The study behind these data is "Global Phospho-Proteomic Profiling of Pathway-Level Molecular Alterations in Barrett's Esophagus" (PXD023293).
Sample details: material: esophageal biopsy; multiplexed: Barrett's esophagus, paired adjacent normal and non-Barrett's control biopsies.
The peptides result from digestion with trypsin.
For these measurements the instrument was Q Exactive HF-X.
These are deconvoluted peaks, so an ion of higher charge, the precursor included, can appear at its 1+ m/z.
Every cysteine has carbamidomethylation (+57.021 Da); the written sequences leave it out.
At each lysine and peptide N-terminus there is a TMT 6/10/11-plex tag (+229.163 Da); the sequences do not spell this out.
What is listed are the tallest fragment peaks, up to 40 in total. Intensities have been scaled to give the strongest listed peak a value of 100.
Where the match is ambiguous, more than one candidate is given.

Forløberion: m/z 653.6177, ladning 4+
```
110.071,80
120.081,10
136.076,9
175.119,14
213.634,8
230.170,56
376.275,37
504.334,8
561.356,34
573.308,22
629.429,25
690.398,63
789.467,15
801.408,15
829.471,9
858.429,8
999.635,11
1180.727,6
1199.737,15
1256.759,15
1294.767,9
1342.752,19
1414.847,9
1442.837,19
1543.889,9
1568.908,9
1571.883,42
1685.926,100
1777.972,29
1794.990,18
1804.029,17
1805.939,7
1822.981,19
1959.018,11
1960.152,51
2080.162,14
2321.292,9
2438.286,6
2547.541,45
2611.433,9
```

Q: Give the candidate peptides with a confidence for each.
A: VEDVLGKGWENHVEGQK
Chance of being right: 99%
Also possible: n/a

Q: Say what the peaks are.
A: 376.275 [y1 +K], 504.334 [y2 +Q], 561.356 [y3 +G], 690.398 [y4 +E], 789.467 [y5 +V], 573.308 [b3 +VED], 1199.737 [b7], 1256.759 [b8 +G], 1442.837 [b9 +W], 1571.883 [b10 +E], 1685.926 [b11 +N], 1822.981 [b12 +H], 1414.847 [a9], 1543.889 [a10], 1794.990 [a12], 2611.433 [prec], 110.071 [immonium H], 230.170 [cleaved tag]

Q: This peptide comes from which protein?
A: Cytoplasmic dynein 1 heavy chain 1 (DYNC1H1, Q14204), residues 665 to 681.